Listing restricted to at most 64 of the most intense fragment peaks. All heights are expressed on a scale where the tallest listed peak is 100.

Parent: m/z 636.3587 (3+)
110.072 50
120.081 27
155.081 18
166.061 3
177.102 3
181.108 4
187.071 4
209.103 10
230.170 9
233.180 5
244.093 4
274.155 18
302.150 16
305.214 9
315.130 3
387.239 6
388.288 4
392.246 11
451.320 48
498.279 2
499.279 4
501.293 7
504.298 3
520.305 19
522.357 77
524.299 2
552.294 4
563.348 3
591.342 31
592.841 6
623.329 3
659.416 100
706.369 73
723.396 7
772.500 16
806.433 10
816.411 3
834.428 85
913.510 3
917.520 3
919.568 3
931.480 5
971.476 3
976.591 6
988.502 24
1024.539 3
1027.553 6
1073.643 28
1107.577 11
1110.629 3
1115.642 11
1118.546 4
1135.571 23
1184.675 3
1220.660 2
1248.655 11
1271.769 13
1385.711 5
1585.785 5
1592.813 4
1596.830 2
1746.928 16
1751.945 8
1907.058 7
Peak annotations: 659.416 (y3), 834.428 (b5), 522.357 (y2), 706.369 (b4), 110.072 (imm H), 451.320 (y1), 591.342 (b3), 1073.643 (y7), 120.081 (imm F), 988.502 (b7), 1135.571 (b8), 520.305 (b2), 155.081 (PG internal), 302.150 (PGF internal), 772.500 (y4), 392.246 (b1), 1107.577 (a8), 1248.655 (b9), 209.103 (HA internal), 806.433 (a5), 305.214 (tag ion), 1907.058 (prec), 976.591 (y6), 592.841 (y8-NH3++), 931.480 (b6), 1385.711 (b10), 181.108 (HA-CO internal), 244.093 (DQ internal), 187.071 (AD internal), 552.294 (PGFIH internal), 1118.546 (b8-NH3), 919.568 (y5), 971.476 (b7-NH3), 623.329 (PGFIHA internal), 816.411 (b5-H2O), 563.348 (a3), 1184.675 (y8-NH3), 315.130 (QAD internal), 1220.660 (a9)
Proposed peptide: (tmtpro)-SQADQPGFIHAK(tmtpro)
Confidence in the match: high, 99%
Elemental formula: C73[13C]14H137N19[15N]4O24
Calculated monoisotopic mass: 1906.0558 Da
Cleavages seen: 11 of 11
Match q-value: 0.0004
Source protein: Nebulin-related-anchoring protein (NRAP, A0A9F2R2M4)
Species: Python bivittatus
Measured neutral mass: 1906.054 Da
Residues whose order the peaks leave open: none

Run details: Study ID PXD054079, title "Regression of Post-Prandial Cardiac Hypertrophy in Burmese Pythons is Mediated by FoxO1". The sample comes from Python bivittatus. Sample conditions: material: heart ventricle tissue; mixed: pooled feeding timepoints (TMT multiplex). The digesting enzyme was trypsin. For these measurements the instrument was Q Exactive HF-X. Note that fragments of known charge are reported as if singly charged.